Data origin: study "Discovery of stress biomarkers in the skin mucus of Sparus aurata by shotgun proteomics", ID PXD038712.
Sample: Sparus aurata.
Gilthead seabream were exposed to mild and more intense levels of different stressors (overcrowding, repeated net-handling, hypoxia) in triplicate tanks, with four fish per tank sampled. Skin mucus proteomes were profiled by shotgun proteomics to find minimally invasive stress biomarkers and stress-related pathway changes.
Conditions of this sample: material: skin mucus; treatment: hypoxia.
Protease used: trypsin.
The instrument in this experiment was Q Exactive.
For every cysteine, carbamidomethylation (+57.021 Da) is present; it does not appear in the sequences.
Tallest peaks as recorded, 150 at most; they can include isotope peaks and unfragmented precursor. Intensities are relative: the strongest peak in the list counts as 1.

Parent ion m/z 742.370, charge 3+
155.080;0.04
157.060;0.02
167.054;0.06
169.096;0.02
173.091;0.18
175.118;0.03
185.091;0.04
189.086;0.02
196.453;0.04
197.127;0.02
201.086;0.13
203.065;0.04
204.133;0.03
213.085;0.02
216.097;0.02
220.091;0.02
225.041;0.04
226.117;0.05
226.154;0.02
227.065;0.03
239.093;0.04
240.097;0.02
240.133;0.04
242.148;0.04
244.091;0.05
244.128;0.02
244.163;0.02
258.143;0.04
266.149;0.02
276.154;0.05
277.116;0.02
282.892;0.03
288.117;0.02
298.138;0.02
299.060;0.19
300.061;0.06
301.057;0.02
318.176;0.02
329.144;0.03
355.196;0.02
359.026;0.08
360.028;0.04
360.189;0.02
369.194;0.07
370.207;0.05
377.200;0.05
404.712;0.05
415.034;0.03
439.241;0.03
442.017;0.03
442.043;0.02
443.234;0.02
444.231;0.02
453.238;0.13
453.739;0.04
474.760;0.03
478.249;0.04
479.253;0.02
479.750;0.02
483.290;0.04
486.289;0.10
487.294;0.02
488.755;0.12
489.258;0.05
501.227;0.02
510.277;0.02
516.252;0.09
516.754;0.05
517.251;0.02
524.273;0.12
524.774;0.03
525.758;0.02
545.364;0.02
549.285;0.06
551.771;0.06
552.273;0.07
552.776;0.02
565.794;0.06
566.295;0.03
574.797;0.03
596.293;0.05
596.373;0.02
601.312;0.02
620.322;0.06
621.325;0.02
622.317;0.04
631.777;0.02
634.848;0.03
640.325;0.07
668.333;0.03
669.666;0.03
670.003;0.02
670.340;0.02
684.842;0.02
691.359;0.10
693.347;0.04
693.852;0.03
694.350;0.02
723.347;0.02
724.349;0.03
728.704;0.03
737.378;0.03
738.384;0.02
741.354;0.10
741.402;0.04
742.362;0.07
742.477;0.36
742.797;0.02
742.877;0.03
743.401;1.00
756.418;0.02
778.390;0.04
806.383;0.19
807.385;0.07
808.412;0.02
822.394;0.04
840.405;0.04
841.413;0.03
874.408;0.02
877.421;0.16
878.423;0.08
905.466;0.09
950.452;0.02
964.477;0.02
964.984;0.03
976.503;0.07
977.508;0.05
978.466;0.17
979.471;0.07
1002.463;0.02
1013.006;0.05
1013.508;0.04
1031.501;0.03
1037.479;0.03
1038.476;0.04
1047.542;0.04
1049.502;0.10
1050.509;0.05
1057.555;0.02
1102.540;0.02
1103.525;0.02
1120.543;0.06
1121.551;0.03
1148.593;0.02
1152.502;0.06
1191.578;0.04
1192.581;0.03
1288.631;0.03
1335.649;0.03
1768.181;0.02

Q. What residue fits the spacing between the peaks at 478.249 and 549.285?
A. Measured gap 71.036 versus residue mass 71.037: a match to alanine (A).

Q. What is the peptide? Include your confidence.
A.
1. AEPPKTESPPAAATADAAATTEK	high, 99%

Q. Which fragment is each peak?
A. y2 276.154 | y3 377.200 | y4 478.249 | y5 549.285 | y6 620.322 | y7 691.359 | y8 806.383 | y9 877.421 | y10 978.466 | y11 1049.502 | y12 1120.543 | y13 1191.578 | y13++ 596.293 | y14 1288.631 | y15++ 693.347 | y20++ 964.477 | y21++ 1013.006 | b2 201.086 | b3 298.138 | b8 840.405 | y2-H2O 258.143 | y11-H2O 1031.501 | y11-H2O++ 516.252 | y12-H2O 1102.540 | y12-NH3 1103.525 | y12-H2O++ 551.771 | b8-H2O 822.394 | a2 173.091 | p+++ 742.362 | AAT-H2O internal 226.117 | PAA internal 240.133 | AAT internal 244.128 | PPA internal 266.149 | TAD internal 288.117 | ADAA internal 329.144 | PPKTES internal 640.325 | y4 isotope 479.253 | y11-H2O++ isotope 516.754 | y11-H2O++ 2nd isotope 517.251 | y12-H2O++ isotope 552.273 | y12-H2O++ 2nd isotope 552.776 | y6 isotope 621.325 | y15++ isotope 693.852 | y15++ 2nd isotope 694.350 | y8 isotope 807.385 | b8 isotope 841.413 | y9 isotope 878.423 | y20++ isotope 964.984 | y10 isotope 979.471 | y21++ isotope 1013.508 | y11 isotope 1050.509 | y12 isotope 1121.551 | y13 isotope 1192.581

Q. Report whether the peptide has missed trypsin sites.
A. 1 in total, after K5.

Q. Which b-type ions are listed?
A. b2, b3 and b8.

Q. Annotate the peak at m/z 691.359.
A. m/z 691.359 represents y7, namely the last 7 residues (AAATTEK), charge 1+.